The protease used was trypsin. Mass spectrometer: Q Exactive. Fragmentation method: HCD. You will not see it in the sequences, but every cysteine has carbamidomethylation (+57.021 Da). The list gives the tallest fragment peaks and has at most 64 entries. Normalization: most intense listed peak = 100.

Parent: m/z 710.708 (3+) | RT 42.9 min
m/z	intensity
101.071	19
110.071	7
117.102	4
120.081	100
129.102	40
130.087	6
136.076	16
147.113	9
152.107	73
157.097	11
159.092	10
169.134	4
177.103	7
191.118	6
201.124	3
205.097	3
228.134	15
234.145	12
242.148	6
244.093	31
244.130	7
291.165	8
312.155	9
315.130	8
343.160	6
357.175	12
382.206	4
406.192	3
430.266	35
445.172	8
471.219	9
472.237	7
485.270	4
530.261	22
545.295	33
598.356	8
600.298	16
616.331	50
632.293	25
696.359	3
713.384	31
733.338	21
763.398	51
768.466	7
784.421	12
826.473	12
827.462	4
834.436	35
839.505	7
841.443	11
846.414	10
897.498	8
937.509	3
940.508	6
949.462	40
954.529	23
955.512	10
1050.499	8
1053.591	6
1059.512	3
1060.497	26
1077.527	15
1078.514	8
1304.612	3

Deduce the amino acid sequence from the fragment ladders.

The precursor has m/z 710.708 and charge 3+, which gives a neutral mass of 2129.102 Da.

The y series goes from the C-terminus, and its starting value is water plus a proton (19.018):
y1 147.113: +128.095 = K
y2 234.145: +87.032 = S
y? 430.266: +196.121 = a mass that would fit P + V
y? 545.295: +115.029 = D
y? 616.331: +71.036 = A
y? 763.398: +147.067 = F
y? 834.436: +71.038 = A
y? 949.462: +115.026 = D
y? 1077.527: +128.065 = Q
From the end of the y ladder to the whole peptide (MH+): 1052.58 = a gap that this step does not resolve

From the N-terminus, the b series, with one proton (1.007) as its origin:
b? 472.237: +471.230 = a gap that this step does not resolve
b? 600.298: +128.061 = Q
b? 713.384: +113.086 = L/I
b? 826.473: +113.089 = L/I
b? 897.498: +71.025 = A
b? 954.529: +57.031 = G
b? 1053.591: +99.062 = V

From these steps alone: [gap 471.230]QLLAGVQDAFAD[gap 196.121]SK. Read L as L or I.

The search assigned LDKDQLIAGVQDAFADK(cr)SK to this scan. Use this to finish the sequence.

The gap of 471.230 is LDKD, calculated 471.233.
The gap of 196.121 is K(cr), calculated 196.121.
Peptide mass: 2129.100 Da (calculated).

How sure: 99%
Marked peaks: 147.113 = y1, 234.145 = y2, 430.266 = y3, 545.295 = y4, 616.331 = y5, 763.398 = y6, 382.206 = y6(2+), 834.436 = y7, 949.462 = y8, 1077.527 = y9, 472.237 = b4, 600.298 = b5, 713.384 = b6, 826.473 = b7, 897.498 = b8, 954.529 = b9, 1053.591 = b10, 129.102 = y1-18, 130.087 = y1-17, 1059.512 = y9-18, 1060.497 = y9-17, 530.261 = y9-18(2+), 696.359 = b6-17, 937.509 = b9-17, 201.124 = a2, 157.097 = internal-GV, 228.134 = internal-VQ, 242.148 = internal-QL, 244.093 = internal-DQ, 244.130 = internal-DK, 312.155 = internal-DK(cr), 315.130 = internal-QDA, 343.160 = internal-VQD, 357.175 = internal-DQL, 485.270 = internal-KDQL, 101.071 = imm. Q, 120.081 = imm. F